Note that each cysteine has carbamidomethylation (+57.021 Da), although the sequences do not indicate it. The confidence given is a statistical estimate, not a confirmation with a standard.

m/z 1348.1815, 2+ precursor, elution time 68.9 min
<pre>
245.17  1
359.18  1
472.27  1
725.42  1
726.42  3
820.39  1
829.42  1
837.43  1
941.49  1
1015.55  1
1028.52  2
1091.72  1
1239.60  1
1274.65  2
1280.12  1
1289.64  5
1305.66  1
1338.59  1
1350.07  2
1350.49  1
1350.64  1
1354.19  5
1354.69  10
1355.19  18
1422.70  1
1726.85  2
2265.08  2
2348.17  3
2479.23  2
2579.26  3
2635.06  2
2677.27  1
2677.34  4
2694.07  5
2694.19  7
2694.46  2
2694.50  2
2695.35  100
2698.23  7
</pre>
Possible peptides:
* IFGIYNEDDLQIVFSDTPGVLDPK, probable
Modified residues: none | Formula: C124H187N27O40 | Share of listed intensity explained: 54% | Bond coverage: 7 of 23 | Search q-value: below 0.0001 | Protein: GTPase Era (era, A0A3M7LBM5) | Organism: Chryseobacterium nematophagum | Neutral mass: 2694.348 Da | Residues whose order the peaks leave open: I1-I4, Y5-E7, D8-I12, V13-F14, D16-T17, P18-V20, L21-K24
Annotated peaks:
<pre>
245.17  1 ?
359.18  1 ?
472.27  1 y4
725.42  1 y7
726.42  3 ?
820.39  1 b7-NH3
829.42  1 ?
837.43  1 b7
941.49  1 y9
1015.55  1 ?
1028.52  2 y10
1091.72  1 ?
1239.60  1 ?
1274.65  2 y12
1280.12  1 ?
1289.64  5 ?
1305.66  1 ?
1338.59  1 ?
1350.07  2 ?
1350.49  1 ?
1350.64  1 ?
1354.19  5 ?
1354.69  10 ?
1355.19  18 ?
1422.70  1 ?
1726.85  2 y16-NH3
2265.08  2 y20
2348.17  3 ?
2479.23  2 ?
2579.26  3 ?
2635.06  2 ?
2677.27  1 ?
2677.34  4 ?
2694.07  5 ?
2694.19  7 ?
2694.46  2 ?
2694.50  2 ?
2695.35  100 p
2698.23  7 ?
</pre>

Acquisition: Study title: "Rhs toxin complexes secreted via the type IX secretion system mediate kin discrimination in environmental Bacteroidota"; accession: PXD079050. The sample was obtained from Chryseobacterium nematophagum. Sample details: material: culture supernatant (secreted proteins); time: overnight culture; extract: TCA precipitation. Cleaved with trypsin. Data were collected on timsTOF HT.